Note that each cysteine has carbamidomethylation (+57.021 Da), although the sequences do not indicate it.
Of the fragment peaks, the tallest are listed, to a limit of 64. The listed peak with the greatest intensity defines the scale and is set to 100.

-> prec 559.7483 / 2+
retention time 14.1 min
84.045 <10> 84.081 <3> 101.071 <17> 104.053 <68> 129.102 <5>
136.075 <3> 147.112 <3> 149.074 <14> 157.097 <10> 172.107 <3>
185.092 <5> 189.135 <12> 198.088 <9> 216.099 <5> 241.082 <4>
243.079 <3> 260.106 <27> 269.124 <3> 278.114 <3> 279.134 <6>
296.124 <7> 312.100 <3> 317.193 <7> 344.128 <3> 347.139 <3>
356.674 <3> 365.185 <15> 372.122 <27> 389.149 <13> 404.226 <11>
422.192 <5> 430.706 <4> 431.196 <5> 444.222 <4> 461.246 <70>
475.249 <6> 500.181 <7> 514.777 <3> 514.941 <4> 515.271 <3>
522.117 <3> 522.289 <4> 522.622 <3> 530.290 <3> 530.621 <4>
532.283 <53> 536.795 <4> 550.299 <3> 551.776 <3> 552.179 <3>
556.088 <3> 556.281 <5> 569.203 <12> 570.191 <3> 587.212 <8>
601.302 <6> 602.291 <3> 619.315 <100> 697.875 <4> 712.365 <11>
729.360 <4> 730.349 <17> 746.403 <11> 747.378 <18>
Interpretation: (-17.03)-QEMQSAGSQR(+14.02)
Chance of being right: 0.99
Close rivals: n/a
Chemical formula: C43H71N15O18S
Calculated monoisotopic mass: 1117.4822 Da
Matched intensity: 78%
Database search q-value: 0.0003
Protein match: Heterogeneous nuclear ribonucleoprotein A3 (HNRNPA3, P51991)
Species: Homo sapiens
Measured neutral mass: 1117.482 Da
Peak assignments: 84.045 a1; 101.071 immonium Q; 104.053 immonium M; 172.107 y1-NH3; 189.135 y1; 198.088 int(QS-H2O); 216.099 int(QS); 241.082 b2; 260.106 int(MQ); 317.193 y2; 344.128 a3; 347.139 int(MQS); 365.185 y7-H2O²⁺; 372.122 b3; 389.149 int(EMQ); 404.226 y3; 430.706 y8-H2O²⁺; 431.196 y8-NH3²⁺; 444.222 y4-NH3; 461.246 y4; 500.181 b4; 532.283 y5; 569.203 b5-H2O; 570.191 b5-NH3; 587.212 b5; 601.302 y6-H2O; 602.291 y6-NH3; 619.315 y6; 729.360 y7-H2O; 730.349 y7-NH3; 747.378 y7

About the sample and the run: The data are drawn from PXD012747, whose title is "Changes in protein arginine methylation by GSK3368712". Species: Homo sapiens. The study asks how inhibiting Type I protein arginine methyltransferases with GSK3368712 changes arginine methylation in cancer cell lines. Cells were treated with DMSO, GSK3368712, the PRMT5 inhibitor GSK3203591 or both for 4 days. Methylated peptides were enriched with antibodies against monomethyl, asymmetric dimethyl and symmetric dimethyl arginine. Digestion enzyme: trypsin. Acquired with HCD fragmentation.